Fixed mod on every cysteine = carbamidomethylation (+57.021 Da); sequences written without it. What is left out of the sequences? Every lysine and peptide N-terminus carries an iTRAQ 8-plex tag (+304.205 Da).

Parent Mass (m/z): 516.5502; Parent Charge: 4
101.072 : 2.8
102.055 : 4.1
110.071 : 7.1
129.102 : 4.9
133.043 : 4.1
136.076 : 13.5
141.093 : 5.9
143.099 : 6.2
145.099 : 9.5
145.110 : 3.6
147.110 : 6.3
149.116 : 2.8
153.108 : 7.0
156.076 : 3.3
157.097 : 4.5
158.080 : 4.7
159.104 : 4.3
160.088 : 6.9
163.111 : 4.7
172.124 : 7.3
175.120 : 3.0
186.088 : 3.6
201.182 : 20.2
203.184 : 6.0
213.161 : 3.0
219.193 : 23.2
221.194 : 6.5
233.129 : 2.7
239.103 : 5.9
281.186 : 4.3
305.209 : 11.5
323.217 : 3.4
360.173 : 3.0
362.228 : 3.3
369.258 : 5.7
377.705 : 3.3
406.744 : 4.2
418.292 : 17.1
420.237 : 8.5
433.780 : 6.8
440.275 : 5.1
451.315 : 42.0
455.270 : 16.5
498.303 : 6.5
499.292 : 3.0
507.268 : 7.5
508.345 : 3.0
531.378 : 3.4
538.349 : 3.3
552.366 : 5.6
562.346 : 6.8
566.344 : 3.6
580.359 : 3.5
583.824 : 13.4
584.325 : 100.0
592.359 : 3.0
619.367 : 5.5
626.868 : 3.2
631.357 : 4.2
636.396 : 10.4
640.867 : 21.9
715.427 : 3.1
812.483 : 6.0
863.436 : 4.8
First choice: KEEGDIFGQK, very strong, 99%
Formula: C71[13C]21H151N22[15N]3O27
Calculated mass: 2062.1827 Da
Measured neutral mass: 2062.172 Da
Fragment ions:
mz,ion
451.315,y1
636.396,y3
369.258,b1^2
433.780,b2^2
498.303,b3^2
584.325,b5^2
640.867,b6^2
562.346,y2-NH3
619.367,y3-NH3
101.072,Q immonium
102.055,E immonium

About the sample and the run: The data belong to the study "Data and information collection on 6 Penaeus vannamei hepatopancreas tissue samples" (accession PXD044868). Derived from Penaeus vannamei. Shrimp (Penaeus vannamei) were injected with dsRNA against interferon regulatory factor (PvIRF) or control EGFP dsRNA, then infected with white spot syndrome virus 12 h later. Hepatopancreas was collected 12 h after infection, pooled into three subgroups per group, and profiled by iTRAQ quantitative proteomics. Recorded for this sample: material: hepatopancreas; treatment: white spot syndrome virus infection; time: 12 h post infection. Digestion of the proteins employed trypsin. The measurements were made on Q Exactive HF.